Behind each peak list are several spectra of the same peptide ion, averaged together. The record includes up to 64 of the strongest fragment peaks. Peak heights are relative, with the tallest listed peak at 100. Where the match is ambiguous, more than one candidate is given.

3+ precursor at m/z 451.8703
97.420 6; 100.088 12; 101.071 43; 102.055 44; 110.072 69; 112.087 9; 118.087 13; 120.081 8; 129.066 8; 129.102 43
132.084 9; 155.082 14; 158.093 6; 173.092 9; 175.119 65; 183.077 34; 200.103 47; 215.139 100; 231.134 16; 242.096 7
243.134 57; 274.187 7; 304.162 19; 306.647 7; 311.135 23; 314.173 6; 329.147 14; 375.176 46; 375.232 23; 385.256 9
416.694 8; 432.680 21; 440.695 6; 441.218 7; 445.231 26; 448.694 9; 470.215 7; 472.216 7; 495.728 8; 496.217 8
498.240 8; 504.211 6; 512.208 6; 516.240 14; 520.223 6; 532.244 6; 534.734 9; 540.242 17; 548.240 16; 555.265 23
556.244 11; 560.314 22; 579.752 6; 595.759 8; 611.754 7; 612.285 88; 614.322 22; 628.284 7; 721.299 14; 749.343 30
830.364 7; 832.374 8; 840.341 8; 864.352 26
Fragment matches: 175.119 is y1 +R; 304.162 is y2 +E; 441.218 is y3 +H; 498.240 is y4 +G; 555.265 is y5 +G; 612.285 is y6 +G; 306.647 is y6++; 749.343 is y7 +H; 375.176 is y7++; 448.694 is y8++ +M[Oxidation]; 556.244 is y10++ +AQ[Oxidation]; 243.134 is b2 +IE; 314.173 is b3 +A; 158.093 is y1-NH3; 832.374 is y8-CH4SO; 416.694 is y8-CH4SO++; 512.208 is y9-NH3++; 611.754 is y11-H2O++; 215.139 is a2; 102.055 is imm. E; 110.072 is imm. H; 112.087 is imm. R-NH3
Putative peptide: IEAQ[Oxidation]M[Oxidation]HGGGHER (99%)
Modifications: oxidation on Q4 and oxidation on M5 | Elemental formula: C53H84N20O20S | Share of listed intensity explained: 51% | Protein: Cysteine desulfurase IscS (iscS, P0A6B7) | Position in protein: 226-237 | Protein's organism: Escherichia coli | Residues the ladder does not order: I1-E2

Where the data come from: Sampled organism(s): Escherichia coli. The experiment used HCD for fragmentation.